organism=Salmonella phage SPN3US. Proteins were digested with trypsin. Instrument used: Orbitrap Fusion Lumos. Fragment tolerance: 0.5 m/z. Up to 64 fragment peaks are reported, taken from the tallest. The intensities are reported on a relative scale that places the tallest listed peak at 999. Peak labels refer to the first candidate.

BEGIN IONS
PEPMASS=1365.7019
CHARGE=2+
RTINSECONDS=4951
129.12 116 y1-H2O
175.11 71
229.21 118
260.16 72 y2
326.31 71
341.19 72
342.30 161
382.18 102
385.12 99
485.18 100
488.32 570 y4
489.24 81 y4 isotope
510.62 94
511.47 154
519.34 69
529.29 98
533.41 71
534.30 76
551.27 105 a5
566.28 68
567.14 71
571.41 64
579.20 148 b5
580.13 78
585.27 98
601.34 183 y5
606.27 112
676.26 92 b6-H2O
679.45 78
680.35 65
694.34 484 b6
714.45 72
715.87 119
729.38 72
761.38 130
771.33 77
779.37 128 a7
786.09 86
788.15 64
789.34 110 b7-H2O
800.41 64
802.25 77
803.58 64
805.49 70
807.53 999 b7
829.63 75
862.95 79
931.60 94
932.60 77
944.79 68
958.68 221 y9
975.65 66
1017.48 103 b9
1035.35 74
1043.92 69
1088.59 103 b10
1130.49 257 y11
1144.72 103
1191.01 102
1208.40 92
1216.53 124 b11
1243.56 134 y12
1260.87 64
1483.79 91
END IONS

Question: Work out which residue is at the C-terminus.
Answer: Lysine (K).

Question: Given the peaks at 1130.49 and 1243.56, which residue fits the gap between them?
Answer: A residue mass of 113.08, that of leucine or isoleucine (L/I), matches the observed gap of 113.07.

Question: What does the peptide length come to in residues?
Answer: Residue count: 26.

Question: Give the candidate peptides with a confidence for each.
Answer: {"LAQEHDIPLAQTVAIGDGANDLPMIK": "90%"}

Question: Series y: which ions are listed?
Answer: y2, y4, y5, y9, y11 and y12.